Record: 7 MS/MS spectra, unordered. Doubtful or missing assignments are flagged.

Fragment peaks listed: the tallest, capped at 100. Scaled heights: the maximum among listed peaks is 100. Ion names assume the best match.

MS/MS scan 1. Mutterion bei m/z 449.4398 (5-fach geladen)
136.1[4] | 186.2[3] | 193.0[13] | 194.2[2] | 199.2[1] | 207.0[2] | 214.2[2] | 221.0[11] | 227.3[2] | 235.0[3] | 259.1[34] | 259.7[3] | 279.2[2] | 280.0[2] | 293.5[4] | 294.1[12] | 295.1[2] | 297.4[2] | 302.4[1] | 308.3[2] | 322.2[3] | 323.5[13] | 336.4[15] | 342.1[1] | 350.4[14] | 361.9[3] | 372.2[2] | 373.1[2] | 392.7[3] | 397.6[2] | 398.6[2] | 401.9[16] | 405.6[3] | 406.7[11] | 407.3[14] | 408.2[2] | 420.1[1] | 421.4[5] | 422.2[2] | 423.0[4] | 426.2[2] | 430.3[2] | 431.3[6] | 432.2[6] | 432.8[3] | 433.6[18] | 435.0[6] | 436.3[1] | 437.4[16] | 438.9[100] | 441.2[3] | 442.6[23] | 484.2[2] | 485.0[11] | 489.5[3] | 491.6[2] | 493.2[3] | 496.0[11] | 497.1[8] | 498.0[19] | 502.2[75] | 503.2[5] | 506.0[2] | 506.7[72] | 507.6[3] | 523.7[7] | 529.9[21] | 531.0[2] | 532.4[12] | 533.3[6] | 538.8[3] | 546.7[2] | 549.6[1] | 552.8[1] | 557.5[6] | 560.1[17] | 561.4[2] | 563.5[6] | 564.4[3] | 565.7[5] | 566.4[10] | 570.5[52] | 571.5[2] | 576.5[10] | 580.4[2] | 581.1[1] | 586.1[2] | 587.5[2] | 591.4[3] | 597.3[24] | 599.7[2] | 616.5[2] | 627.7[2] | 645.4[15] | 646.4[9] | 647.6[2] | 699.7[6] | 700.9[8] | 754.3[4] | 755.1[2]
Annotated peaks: none
Candidates, best first: not identified

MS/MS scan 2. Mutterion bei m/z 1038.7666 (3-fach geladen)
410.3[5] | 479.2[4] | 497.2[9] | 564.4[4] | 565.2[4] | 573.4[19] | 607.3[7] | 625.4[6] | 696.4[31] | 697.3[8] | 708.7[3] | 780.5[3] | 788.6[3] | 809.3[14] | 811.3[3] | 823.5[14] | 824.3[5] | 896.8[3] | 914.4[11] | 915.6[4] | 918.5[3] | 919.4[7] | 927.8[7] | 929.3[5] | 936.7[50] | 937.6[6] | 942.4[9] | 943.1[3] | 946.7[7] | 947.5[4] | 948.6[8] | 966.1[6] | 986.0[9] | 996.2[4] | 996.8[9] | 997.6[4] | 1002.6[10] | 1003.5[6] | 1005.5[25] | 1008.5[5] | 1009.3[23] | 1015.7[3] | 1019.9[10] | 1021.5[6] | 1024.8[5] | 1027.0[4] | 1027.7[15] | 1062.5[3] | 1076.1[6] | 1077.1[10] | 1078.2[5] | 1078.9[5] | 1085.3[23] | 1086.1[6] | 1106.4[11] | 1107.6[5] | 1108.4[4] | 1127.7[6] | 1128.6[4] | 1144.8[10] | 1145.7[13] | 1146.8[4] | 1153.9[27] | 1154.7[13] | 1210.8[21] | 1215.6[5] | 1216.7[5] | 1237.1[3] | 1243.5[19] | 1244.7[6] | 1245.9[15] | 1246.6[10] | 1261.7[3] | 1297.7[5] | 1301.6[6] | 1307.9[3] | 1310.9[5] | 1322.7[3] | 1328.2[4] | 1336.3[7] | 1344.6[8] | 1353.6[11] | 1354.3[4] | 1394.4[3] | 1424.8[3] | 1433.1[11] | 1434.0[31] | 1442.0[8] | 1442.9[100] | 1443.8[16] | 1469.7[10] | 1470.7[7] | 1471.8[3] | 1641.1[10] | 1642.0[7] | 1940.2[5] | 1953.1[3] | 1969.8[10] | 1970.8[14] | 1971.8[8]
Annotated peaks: y(10) = 1145.7, y(10)²⁺ = 573.4, y(15)²⁺ = 823.5, y(17)²⁺ +PE = 936.7, y(19)²⁺ +C(+57.02)H = 1085.3, y(20)²⁺ +H = 1153.9, y(22)²⁺ +AL = 1245.9, b(3) +(-17.03)-C(+57.02)EH = 410.3, b(4) +S = 497.2, b(5) +Q = 625.4, b(6) +A = 696.4, b(7) +L = 809.3, b(8) +H = 946.7, b(9) +C(+57.02) = 1106.4, b(10) +H = 1243.5, b(12) +PE = 1469.7, b(17) = 1969.8, b(23)²⁺ = 1336.3, b(25)²⁺ +PD = 1442.0, y(10)-H2O = 1127.7, y(20)-H2O²⁺ = 1144.8, b(4)-H2O = 479.2, b(5)-H2O = 607.3, b(11)-H2O = 1322.7, b(25)-H2O²⁺ = 1433.1, b(25)-NH3²⁺ = 1434.0, b(6) iso1 = 697.3, b(8) iso1 = 947.5, b(9) iso1 = 1107.6, y(10) iso1 = 1146.8, b(10) iso1 = 1244.7, b(17) iso1 = 1970.8
Candidates, best first: {"(-17.03)-C(+57.02)EHSQALHC(+57.02)HPEAC(+57.02)GPDATC(+57.02)VNRPDGR": 0.99}
Mods: ammonia loss on the N-terminus, carbamidomethylation on C1, carbamidomethylation on C9, carbamidomethylation on C14 and carbamidomethylation on C20
Monoisotopic mass: 3113.2709 Da
Matched intensity: 43%
Bond coverage: 12 of 26

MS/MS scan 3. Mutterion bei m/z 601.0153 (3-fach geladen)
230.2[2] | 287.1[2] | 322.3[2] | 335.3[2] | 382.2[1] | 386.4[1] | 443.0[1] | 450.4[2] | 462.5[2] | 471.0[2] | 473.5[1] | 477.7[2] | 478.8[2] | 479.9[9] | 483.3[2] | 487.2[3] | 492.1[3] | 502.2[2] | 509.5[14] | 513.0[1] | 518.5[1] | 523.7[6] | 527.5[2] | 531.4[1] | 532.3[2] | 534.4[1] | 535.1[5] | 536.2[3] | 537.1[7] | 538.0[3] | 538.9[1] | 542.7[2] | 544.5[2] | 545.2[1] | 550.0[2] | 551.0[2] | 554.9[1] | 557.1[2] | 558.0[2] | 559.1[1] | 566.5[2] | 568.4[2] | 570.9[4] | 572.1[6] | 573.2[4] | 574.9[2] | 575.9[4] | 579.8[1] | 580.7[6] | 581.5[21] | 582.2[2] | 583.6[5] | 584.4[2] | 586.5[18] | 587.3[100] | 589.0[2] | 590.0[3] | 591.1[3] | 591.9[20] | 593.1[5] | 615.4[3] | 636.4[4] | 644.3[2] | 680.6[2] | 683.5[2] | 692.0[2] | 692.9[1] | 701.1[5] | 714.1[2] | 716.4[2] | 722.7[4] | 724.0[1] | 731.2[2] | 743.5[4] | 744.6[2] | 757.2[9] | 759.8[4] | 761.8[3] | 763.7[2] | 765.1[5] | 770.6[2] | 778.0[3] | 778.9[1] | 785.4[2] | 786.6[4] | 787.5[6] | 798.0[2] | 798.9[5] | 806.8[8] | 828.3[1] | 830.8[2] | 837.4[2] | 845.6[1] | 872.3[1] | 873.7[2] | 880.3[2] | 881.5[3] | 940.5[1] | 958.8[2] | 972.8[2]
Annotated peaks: none
Candidates, best first: no confident match

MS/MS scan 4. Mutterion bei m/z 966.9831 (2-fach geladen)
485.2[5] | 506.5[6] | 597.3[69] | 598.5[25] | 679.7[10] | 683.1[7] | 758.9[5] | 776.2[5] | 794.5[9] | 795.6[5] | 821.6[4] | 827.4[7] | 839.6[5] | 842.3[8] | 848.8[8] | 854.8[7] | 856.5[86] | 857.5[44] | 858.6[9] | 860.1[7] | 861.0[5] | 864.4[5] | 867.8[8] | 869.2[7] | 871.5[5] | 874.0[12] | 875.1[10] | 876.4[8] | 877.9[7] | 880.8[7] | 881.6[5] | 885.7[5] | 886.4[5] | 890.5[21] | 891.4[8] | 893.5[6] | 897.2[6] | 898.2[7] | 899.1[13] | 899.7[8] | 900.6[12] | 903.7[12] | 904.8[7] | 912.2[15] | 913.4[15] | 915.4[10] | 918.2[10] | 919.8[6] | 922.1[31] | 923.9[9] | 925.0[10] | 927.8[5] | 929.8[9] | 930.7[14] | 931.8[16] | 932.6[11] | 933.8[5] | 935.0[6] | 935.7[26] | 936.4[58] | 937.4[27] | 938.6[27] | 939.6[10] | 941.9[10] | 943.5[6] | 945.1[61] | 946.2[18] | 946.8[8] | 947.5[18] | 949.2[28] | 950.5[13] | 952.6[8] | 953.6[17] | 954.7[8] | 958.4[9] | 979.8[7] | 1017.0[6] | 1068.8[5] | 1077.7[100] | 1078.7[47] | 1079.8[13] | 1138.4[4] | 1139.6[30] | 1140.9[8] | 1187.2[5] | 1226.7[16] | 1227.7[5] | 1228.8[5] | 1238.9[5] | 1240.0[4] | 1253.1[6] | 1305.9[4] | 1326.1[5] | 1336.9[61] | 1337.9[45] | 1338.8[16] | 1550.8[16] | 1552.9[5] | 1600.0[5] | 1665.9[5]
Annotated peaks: none
Candidates, best first: no reliable match

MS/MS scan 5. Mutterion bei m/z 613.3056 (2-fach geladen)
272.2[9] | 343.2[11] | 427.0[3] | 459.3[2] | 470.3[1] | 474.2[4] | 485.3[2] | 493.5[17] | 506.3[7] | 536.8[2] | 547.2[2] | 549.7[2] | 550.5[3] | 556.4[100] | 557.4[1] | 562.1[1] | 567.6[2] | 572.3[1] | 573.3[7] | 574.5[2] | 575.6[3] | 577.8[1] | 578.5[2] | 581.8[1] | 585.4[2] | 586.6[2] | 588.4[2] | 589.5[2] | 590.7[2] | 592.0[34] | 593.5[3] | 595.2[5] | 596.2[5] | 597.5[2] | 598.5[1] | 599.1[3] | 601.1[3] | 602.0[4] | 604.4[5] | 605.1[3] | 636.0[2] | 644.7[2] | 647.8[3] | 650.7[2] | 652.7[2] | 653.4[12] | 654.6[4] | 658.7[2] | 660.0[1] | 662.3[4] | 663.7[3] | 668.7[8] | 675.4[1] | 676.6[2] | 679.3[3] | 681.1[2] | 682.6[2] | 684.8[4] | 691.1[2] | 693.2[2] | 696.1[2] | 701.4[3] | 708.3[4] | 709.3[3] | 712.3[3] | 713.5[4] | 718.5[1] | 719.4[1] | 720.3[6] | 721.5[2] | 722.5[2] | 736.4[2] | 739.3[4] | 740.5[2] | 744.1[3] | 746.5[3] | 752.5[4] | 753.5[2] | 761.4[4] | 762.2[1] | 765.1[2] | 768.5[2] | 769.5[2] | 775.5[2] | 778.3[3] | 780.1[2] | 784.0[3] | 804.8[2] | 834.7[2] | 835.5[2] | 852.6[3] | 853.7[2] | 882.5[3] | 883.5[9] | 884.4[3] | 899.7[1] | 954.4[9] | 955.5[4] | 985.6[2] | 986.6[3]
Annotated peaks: y(9)²⁺ = 556.4, y(5)-NH3 = 708.3
Candidates, best first: {"LTASKT(+79.97)HIM(+15.99)K": 0.90, "LTAS(+79.97)KTHIM(+15.99)K": 0.05}
Localization is not certain.
Mods: phosphorylation on T6 and oxidation on M9
Monoisotopic mass: 1224.5938 Da
Matched intensity: 23%
Bond coverage: 1 of 9
Organism: Mus musculus

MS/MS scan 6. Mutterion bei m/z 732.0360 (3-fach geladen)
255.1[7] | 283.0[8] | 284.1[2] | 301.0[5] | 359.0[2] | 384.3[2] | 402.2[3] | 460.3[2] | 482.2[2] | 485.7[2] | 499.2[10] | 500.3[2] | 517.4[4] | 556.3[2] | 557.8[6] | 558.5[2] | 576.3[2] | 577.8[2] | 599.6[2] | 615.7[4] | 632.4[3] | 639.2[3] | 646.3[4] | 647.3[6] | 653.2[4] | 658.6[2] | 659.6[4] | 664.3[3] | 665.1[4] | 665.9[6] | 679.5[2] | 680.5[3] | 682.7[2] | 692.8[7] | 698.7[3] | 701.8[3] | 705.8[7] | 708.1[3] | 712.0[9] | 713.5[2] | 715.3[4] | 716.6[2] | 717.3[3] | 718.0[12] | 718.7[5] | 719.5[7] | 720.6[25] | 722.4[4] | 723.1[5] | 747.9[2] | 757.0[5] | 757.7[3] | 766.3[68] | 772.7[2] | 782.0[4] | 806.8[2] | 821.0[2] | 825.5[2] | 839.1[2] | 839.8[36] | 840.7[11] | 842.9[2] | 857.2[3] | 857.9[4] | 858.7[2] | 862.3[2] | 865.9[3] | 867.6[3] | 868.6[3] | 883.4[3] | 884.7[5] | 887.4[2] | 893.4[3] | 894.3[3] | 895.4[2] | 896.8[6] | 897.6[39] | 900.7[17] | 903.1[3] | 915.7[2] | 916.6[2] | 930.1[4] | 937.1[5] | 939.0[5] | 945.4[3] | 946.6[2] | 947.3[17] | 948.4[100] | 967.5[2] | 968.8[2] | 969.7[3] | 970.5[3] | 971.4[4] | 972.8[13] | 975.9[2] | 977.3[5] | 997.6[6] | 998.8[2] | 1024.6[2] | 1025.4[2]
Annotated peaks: none
Candidates, best first: no reliable match

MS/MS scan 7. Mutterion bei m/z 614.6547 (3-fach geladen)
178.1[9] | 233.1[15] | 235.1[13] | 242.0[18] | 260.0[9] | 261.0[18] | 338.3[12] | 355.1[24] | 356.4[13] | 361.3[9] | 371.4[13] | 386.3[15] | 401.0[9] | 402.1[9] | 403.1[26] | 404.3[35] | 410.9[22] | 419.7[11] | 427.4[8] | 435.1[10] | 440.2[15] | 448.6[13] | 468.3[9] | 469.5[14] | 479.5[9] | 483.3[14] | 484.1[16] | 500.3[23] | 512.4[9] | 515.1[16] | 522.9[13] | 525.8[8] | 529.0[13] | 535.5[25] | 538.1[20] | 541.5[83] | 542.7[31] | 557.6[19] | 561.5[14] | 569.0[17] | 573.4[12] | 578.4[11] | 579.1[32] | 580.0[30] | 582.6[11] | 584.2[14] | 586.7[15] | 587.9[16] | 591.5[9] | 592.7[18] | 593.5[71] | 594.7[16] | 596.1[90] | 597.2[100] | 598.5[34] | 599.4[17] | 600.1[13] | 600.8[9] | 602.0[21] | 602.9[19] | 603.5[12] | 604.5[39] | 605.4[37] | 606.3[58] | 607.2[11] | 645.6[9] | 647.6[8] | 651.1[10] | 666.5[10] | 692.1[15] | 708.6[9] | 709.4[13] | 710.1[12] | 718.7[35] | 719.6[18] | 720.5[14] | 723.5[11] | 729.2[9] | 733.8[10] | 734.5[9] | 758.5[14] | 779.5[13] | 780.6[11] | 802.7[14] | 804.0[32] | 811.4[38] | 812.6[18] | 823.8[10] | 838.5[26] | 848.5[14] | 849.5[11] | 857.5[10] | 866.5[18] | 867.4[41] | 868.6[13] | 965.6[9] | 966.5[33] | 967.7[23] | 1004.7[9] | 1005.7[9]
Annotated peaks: y(3) +PC(+57.02)K = 404.3, y(5) +TV = 604.5, y(7) +PH = 838.5, y(8) +K = 966.5, y(8)²⁺ = 484.1, y(9)²⁺ +G = 512.4, y(10)²⁺ +I = 569.0, y(13)²⁺ +GNK = 718.7, y(14)²⁺ +W = 811.4, y(14)³⁺ = 541.5, y(15)³⁺ +Y = 596.1, b(5) = 578.4, b(9) = 1004.7, b(15)²⁺ = 848.5
Candidates, best first: {"GYWGNKIGKPHTVPC(+57.02)K": 0.99}
Mods: carbamidomethylation on C15
Monoisotopic mass: 1840.9407 Da
Matched intensity: 23%
Bond coverage: 11 of 15
Organism: Mus musculus

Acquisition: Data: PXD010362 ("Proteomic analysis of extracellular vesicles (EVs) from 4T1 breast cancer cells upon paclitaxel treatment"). The sample was sourced from Mus musculus. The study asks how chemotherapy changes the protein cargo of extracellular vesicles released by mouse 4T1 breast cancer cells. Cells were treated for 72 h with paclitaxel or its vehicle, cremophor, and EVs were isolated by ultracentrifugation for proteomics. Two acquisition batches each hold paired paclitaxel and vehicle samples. EVs isolated from conditioned EV-depleted medium by sequential ultracentrifugation; 17 µg protein digested in solution, StageTip desalted; nano-RP LC (Ultimate 3000) coupled to LTQ Orbitrap Elite, LC-MS/MS. Instrument | LTQ Orbitrap Elite. Fragment m/z values are accurate only to about 0.5.